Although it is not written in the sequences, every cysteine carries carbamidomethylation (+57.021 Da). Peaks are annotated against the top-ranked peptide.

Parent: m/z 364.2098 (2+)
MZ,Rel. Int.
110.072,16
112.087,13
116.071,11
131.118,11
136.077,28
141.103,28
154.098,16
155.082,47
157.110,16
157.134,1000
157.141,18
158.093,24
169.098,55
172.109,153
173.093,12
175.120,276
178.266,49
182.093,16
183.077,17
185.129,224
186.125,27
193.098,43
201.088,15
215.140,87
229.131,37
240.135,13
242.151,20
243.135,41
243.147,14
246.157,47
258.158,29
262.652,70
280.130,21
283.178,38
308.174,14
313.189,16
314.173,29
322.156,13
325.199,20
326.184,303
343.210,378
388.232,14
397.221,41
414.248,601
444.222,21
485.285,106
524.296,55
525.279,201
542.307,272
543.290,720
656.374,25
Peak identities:
* 175.120 = y(1) +R
* 246.157 = y(2) +A
* 343.210 = y(3) +P
* 414.248 = y(4) +A
* 543.290 = y(5) +E
* 656.374 = y(6) +L
* 185.129 = b(2) +AL
* 314.173 = b(3) +E
* 157.110 = y(1)-H2O
* 158.093 = y(1)-NH3
* 229.131 = y(2)-NH3
* 325.199 = y(3)-H2O
* 326.184 = y(3)-NH3
* 397.221 = y(4)-NH3
* 525.279 = y(5)-H2O
* 157.134 = a(2)
* 141.103 = int AP-CO
* 169.098 = int AP
* 173.093 = int EA-CO
* 183.077 = int EA-H2O
* 201.088 = int EA
* 215.140 = int LE-CO
* 240.135 = int APA
* 243.135 = int LE
* 112.087 = Imm-R-NH3
Plausible peptides:
- ALEAPAR: very strong
Elemental formula: C31H54N10O10
Explained intensity: 79%
Bonds covered: 6 of 6
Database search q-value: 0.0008
Source protein: Chaperonin GroEL 4 (groEL4, Q2JYW6)
Residues: 446-452
Observed mass: 726.405 Da
Residues the ladder does not order: none

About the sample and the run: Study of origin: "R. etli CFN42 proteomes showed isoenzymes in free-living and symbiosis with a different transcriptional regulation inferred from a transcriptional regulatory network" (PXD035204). Sample species: Rhizobium etli CFN 42. Sample details: strain: CFN42; material: bacteroids from root nodules; setting: symbiosis with Phaseolus vulgaris; time: 18 days post-inoculation. The proteins underwent trypsin digestion. Fragmentation was carried out by HCD, with LTQ as the instrument.